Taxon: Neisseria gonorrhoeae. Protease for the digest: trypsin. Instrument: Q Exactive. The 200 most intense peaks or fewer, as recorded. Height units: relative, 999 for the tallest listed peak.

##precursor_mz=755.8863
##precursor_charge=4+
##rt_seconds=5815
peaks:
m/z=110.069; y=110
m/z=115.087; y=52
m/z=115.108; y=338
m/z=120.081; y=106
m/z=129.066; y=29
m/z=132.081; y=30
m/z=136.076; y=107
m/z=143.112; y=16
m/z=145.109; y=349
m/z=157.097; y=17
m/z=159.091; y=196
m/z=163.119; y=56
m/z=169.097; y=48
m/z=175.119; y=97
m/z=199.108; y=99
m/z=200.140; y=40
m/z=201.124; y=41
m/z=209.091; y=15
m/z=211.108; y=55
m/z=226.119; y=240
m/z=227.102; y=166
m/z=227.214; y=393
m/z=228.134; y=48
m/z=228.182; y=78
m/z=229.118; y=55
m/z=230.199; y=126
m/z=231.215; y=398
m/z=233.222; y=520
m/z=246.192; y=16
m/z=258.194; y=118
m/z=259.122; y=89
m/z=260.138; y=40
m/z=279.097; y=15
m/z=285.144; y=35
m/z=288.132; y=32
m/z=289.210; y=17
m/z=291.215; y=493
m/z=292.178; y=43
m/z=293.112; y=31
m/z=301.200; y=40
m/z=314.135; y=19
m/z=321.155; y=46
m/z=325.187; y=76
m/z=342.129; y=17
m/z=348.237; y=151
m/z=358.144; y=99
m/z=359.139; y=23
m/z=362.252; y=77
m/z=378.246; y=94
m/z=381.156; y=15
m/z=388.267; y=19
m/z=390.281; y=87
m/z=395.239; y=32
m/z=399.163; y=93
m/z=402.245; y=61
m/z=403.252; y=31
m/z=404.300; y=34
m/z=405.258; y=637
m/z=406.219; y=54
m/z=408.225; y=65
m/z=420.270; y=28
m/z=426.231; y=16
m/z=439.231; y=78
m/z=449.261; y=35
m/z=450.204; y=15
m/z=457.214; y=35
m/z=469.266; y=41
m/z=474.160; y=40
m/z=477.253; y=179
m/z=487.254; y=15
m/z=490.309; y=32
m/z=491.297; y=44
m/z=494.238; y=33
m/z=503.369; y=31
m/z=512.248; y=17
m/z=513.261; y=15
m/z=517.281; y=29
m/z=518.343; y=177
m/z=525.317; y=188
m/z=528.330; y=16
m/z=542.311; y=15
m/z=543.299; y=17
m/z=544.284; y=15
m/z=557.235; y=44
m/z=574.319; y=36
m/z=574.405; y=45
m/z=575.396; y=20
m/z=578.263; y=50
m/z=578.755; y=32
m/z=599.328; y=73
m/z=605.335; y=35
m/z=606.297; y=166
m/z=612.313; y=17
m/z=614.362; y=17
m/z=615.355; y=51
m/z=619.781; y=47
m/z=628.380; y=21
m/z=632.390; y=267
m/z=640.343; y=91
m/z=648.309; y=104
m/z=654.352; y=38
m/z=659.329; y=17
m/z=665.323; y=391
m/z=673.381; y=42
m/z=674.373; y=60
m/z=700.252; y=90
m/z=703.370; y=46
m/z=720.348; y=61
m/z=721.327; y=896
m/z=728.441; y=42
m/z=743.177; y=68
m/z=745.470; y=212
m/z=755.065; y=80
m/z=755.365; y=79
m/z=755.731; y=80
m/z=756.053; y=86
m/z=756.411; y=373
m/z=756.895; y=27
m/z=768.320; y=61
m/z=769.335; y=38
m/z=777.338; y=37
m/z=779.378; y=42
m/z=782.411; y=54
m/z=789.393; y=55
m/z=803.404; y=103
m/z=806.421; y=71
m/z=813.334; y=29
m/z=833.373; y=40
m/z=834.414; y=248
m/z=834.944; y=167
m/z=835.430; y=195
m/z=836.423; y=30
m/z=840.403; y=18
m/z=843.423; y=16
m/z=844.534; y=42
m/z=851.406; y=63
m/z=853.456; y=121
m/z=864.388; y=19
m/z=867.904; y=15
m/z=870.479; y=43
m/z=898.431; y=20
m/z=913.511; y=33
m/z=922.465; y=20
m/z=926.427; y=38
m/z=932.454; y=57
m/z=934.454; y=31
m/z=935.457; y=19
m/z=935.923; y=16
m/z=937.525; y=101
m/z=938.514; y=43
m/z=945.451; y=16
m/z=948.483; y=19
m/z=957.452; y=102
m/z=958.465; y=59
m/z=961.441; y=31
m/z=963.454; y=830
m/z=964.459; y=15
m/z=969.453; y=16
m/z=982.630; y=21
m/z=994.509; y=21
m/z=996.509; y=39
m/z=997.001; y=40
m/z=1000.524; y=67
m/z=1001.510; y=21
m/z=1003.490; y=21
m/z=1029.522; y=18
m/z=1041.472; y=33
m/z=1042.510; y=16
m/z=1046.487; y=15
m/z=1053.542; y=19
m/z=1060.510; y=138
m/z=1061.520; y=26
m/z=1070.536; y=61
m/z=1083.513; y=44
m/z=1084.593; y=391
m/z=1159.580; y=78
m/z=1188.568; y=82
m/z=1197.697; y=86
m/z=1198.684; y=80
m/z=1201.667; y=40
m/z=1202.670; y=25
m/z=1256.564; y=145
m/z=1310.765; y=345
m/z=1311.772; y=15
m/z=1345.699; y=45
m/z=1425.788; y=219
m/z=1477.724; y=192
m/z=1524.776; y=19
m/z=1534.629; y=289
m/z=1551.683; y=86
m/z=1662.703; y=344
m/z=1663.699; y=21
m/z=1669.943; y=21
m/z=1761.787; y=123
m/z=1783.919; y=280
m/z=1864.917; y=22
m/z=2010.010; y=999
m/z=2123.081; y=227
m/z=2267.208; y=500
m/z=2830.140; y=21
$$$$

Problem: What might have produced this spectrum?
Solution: [iTRAQ4plex]-FNAEDIEPQVTWGTSPEMVLNIGGK[iTRAQ4plex] [99%]

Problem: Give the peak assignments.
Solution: 291.215 y1, 348.237 y2, 405.258 y3, 518.343 y4, 632.390 y5, 745.470 y6, 844.534 y7, 1201.667 y10, 292.178 b1, 406.219 b2, 477.253 b3, 606.297 b4, 721.327 b5, 834.414 b6, 963.454 b7, 1060.510 b8, 1188.568 b9, 615.355 y5-NH3, 728.441 y6-NH3, 945.451 b7-H2O, 449.261 a3, 806.421 a6, 935.457 a7, 228.134 internal IGG, 314.135 internal SPE, 325.187 internal PQV, 358.144 internal PEM, 426.231 internal PQVT, 457.214 internal PEMV, 612.313 internal PQVTW, 120.081 immonium F, 159.091 immonium W, 145.109 tag ion, 115.108 reporter, 964.459 b7 iso1, 1061.520 b8 iso1, 1202.670 y10 iso1